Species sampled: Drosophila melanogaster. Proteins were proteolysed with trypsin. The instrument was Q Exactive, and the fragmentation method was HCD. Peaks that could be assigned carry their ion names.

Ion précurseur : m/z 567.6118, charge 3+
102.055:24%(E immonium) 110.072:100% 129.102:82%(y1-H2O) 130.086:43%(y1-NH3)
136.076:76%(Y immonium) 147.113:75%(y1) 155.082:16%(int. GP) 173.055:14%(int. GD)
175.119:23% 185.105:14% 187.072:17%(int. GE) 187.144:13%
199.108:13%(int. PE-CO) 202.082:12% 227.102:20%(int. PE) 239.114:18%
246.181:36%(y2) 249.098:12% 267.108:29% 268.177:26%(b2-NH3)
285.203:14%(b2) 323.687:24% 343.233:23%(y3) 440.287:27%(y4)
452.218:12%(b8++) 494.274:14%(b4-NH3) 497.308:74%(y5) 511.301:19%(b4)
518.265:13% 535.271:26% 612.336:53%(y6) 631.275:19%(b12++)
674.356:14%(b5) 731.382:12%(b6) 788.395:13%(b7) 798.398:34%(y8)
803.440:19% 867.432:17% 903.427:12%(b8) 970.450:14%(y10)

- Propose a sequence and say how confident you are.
  KRPEYGGDGEDGPPVK
Confidence: 99%
Next best: none

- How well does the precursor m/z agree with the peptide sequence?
  Against the calculated m/z of 567.6128, the error is -1.8 ppm.

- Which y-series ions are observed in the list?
  y1, y2, y3, y4, y5, y6, y8 and y10.

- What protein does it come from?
  RNA helicase (Rs1, Q7JQN4), residues 625 to 640.